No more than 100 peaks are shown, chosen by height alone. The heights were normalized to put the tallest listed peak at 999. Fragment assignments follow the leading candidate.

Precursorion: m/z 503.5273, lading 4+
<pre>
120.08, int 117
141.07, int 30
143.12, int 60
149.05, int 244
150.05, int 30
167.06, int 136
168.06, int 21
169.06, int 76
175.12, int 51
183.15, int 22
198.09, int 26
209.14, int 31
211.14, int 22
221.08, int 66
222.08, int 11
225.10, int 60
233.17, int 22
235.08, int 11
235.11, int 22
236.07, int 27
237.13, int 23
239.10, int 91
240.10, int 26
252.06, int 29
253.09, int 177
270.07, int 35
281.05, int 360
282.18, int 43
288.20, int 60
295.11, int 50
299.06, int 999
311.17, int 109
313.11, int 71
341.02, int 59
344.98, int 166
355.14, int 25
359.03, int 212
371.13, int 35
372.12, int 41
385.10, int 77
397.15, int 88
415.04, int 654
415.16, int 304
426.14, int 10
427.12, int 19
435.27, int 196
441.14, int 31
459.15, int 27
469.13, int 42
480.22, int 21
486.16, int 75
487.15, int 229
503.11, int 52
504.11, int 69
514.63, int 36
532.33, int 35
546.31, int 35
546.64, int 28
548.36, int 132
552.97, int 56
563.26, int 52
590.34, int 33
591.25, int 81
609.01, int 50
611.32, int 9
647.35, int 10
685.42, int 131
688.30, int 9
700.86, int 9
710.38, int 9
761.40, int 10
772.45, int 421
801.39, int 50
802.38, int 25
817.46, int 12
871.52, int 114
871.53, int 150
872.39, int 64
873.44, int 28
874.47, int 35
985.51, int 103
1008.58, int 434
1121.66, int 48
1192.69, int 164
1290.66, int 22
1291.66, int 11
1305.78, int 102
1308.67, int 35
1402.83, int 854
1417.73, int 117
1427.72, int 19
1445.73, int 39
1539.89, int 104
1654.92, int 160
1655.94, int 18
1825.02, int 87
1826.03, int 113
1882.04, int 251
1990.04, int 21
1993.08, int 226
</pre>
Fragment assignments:
120.08  imm(F)
169.06  b2-H2O
175.12  y1
282.18  int. PLA
288.20  y2
435.27  y3
548.36  y4
591.25  b6-H2O
609.01  y16 3+
611.32  b12-H2O 2+
685.42  y5
688.30  b7-H2O
772.45  y6
801.39  b8-H2O
871.52  y7
985.51  b10-H2O
1008.58  y8
1121.66  y9
1192.69  y10
1305.78  y11
1308.67  b13-H2O
1402.83  y12
1445.73  b14-H2O
1539.89  y13
1654.92  y14
1825.02  y16
1826.03  y16 isotope
1882.04  y17
Top candidate: EGGIDHPLALHVSHLFIR
Match probability: 99%
Chemical formula: C92H143N27O24
Precursor error: +0.1 ppm
Backbone bonds with an ion: 16 of 17
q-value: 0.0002
Observed mass: 2010.080 Da
Order taken from the database: G3-I4

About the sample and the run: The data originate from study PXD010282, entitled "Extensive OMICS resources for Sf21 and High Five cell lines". Organisms in this study: Spodoptera frugiperda and Trichoplusia ni. Sample details: strain: High Five; material: cells; extract: tryptic peptides, high pH reversed-phase prefractionated; method: MaxQuant Andromeda peak list, HCD FTMS. For digestion, trypsin was used. Charge deconvolution was applied to those fragments whose charge was readable.